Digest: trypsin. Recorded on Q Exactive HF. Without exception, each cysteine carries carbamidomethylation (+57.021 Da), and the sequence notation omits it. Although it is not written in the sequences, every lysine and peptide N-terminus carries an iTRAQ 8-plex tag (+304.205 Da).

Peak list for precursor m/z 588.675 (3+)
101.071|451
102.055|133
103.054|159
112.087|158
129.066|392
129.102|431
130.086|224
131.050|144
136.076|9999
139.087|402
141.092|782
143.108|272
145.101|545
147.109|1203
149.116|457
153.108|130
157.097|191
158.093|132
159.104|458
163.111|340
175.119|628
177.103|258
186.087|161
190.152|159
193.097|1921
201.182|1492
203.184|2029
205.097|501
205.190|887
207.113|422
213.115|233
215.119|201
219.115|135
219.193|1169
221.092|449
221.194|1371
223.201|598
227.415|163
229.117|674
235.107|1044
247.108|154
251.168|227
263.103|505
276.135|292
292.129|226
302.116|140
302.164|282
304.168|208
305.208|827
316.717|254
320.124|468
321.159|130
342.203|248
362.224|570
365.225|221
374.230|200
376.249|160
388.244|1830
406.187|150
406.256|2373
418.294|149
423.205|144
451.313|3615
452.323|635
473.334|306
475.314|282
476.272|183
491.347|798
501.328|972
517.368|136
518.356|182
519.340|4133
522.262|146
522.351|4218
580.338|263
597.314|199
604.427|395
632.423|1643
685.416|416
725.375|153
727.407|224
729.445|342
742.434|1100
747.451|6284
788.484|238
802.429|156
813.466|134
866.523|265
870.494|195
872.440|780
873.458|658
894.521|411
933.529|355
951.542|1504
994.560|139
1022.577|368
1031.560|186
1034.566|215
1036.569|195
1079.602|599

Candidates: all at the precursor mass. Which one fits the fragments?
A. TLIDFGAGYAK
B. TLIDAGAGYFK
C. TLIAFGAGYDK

Option A.

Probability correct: 0.99
Peak assignments:
136.076  Imm-Y
747.451  b4
522.351  y2
519.340  b2
451.313  y1
406.256  b1
193.097  internal GY-CO
632.423  b3
951.542  b6
742.434  y4
235.107  internal YA
501.328  b2-H2O
305.208  intact tag
491.347  a2
229.117  internal ID
1079.602  b8
263.103  internal DF
205.097  internal FG
320.124  internal DFG
101.071  internal GA-CO
221.092  internal GY
207.113  internal YA-CO
685.416  y3
894.521  b5
604.427  a3
129.066  internal GA
1022.577  b7
933.529  b6-H2O
729.445  b4-H2O
276.135  internal FGA
866.523  a5
177.103  internal FG-CO
342.203  internal LID
292.129  internal AGY
870.494  y6
186.087  internal GAG
813.466  y5